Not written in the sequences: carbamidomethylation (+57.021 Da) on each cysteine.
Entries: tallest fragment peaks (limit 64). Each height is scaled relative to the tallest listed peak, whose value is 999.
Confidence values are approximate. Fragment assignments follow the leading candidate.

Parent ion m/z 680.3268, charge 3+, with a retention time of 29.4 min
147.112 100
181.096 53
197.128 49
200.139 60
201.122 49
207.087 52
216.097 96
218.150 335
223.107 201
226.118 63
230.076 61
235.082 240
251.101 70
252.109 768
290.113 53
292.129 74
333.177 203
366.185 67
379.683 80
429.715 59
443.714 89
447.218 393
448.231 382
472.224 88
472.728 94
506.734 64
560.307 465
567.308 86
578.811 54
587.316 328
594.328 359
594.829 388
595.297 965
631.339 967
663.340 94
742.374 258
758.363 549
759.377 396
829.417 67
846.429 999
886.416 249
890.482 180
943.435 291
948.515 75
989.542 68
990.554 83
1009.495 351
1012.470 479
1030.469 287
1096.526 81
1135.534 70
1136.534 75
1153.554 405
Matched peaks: 147.112 = y1, 218.150 = y2, 333.177 = y3, 447.218 = y4, 560.307 = y5, 631.339 = y6, 846.429 = y8, 1009.495 = y9, 1096.526 = y10, 1153.554 = y11, 252.109 = b2, 448.231 = b4, 595.297 = b5, 758.363 = b6, 379.683 = b6²⁺, 886.416 = b7, 443.714 = b7²⁺, 943.435 = b8, 472.224 = b8²⁺, 1030.469 = b9, 200.139 = y2-H2O, 201.122 = y2-NH3, 742.374 = y7-NH3, 1135.534 = y11-H2O, 235.082 = b2-NH3, 1012.470 = b9-H2O, 506.734 = b9-H2O²⁺, 197.128 = int(PV), 216.097 = int(SQ), 223.107 = int(SY-CO), 230.076 = int(ND), 251.101 = int(SY), 292.129 = int(YQ), 472.728 = b8²⁺ M+1, 1136.534 = y11-H2O M+1
Call: NHPVFYQGSYSQALNDAK [99%]
PTMs: none | Molecular formula: C91H131N25O29 | Mass error: +2.0 ppm | Share of listed intensity explained: 80% | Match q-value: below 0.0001 | Organism: Nezara viridula | Precursor neutral mass: 2037.959 Da | Order not fixed by the main ion series: N1-H2, P3-V4, S11-Q12

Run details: The sample was sourced from Nezara viridula. Enzyme used for proteolysis: trypsin. The instrument in this experiment was Q Exactive Plus.